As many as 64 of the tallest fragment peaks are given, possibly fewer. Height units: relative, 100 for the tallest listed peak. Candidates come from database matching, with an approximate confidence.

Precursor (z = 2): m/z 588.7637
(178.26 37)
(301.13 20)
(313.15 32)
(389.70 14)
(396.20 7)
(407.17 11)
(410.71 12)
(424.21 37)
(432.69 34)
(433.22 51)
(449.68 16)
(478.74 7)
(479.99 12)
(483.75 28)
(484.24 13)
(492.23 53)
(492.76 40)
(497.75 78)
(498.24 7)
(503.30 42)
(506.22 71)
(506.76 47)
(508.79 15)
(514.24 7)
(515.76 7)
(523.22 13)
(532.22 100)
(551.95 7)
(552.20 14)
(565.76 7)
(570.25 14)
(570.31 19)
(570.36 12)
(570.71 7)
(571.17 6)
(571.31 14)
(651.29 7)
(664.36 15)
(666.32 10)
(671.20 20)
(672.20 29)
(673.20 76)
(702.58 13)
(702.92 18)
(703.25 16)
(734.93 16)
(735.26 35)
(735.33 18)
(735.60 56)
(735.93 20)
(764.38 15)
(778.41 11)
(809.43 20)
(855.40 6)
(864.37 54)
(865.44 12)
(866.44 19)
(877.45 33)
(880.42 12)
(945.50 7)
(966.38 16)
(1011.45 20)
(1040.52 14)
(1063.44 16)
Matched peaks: 313.15: y2 | 432.69: b7++ | 506.22: b8++ | 523.22: y8-H2O++ | 532.22: y8++ | 735.33: b6 | 864.37: b7 | 966.38: y7 | 1011.45: b8 | 1063.44: y8
Best hit: LPEEEHEFF (99%)
Modifications: none
Molecular formula: C55H73N11O18
Calculated monoisotopic mass: 1175.5135 Da
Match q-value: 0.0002
Protein match: CCR4-NOT transcription complex subunit 8 (CNOT8, Q9UFF9)
Organism: Homo sapiens
Order taken from the database: E3-H6
Further peaks fit a co-eluting peptide: HYILHNSFF/2 at m/z 589.29, with 301.13: b2 | 651.29: y5 | 664.36: b5 | 877.45: y7 | 1040.52: y8

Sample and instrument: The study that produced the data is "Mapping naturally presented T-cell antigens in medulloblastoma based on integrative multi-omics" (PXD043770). The sample derives from Homo sapiens. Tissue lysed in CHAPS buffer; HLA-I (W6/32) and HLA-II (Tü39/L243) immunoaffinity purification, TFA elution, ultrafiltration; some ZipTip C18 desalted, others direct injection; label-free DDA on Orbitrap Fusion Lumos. Sample conditions: material: brain tumor tissue; clinical group: medulloblastoma; extract: HLA class I immunoprecipitation (W6/32). These are peptides measured without any protease digest. Precursors were fragmented using CID; instrument: Orbitrap Fusion Lumos.